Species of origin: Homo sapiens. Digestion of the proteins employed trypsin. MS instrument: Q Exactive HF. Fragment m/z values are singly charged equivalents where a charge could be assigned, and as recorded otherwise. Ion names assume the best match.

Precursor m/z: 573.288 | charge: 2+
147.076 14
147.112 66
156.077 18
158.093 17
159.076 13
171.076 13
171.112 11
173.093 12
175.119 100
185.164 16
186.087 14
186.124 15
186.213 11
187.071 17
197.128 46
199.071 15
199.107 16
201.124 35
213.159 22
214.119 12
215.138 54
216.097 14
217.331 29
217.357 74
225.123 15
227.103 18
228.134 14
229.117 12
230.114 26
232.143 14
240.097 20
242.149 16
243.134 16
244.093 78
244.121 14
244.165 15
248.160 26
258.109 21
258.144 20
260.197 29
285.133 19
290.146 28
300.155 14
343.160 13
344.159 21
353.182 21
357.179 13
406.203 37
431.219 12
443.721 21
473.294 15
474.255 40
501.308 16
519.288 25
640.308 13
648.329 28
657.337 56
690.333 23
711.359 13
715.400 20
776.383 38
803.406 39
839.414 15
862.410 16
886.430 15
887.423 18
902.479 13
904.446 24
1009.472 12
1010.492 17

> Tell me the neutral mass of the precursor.
It is 1144.561 Da, since (m/z − 1.00728) × 2 gives that value.

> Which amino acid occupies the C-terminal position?
K = lysine.

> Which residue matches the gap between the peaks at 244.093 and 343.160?
The difference is 99.067, which corresponds to valine (V), residue mass 99.068.

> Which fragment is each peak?
147.112 [y1], 248.160 [y2], 474.255 [y4], 690.333 [y6], 803.406 [y7], 902.479 [y8], 244.093 [b2], 343.160 [b3], 216.097 [a2]

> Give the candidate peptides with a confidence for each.
DQVLSEPETK 99%